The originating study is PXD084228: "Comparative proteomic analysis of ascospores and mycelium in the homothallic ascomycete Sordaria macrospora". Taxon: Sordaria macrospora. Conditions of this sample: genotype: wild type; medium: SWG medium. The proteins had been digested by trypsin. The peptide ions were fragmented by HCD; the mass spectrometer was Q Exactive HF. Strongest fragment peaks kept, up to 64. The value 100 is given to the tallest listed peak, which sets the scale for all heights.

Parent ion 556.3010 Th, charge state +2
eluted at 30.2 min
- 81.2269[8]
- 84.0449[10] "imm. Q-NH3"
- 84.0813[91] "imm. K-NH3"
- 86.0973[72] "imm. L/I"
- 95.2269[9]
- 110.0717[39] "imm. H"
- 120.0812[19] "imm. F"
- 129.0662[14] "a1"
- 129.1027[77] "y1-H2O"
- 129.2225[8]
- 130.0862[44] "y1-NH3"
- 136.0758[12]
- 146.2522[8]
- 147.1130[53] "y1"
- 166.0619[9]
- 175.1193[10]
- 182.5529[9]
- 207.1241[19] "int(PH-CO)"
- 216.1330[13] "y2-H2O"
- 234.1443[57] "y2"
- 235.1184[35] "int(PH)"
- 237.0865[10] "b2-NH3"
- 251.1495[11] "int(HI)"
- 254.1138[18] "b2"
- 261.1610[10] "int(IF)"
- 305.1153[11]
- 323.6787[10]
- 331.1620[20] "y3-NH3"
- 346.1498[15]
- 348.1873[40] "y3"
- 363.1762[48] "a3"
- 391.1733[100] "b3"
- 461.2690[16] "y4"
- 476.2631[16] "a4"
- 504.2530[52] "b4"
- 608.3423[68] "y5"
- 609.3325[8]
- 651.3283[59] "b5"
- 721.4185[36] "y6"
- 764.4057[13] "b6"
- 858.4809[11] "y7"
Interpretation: [+27.9949]-QPHIFLNSK [high, 85%]
Mods: formylation on the N-terminus | Formula: C51H78N14O14 | Calculated monoisotopic mass: 1110.5822 Da | Intensity explained: 90% | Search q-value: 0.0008 | Protein: Small ribosomal subunit protein uS17 N-terminal domain-containing protein (SMACR_02834, A0A8S8ZVD6) | Residues: 16-24 | Taxon: Sordaria macrospora | Measured neutral mass: 1110.587 Da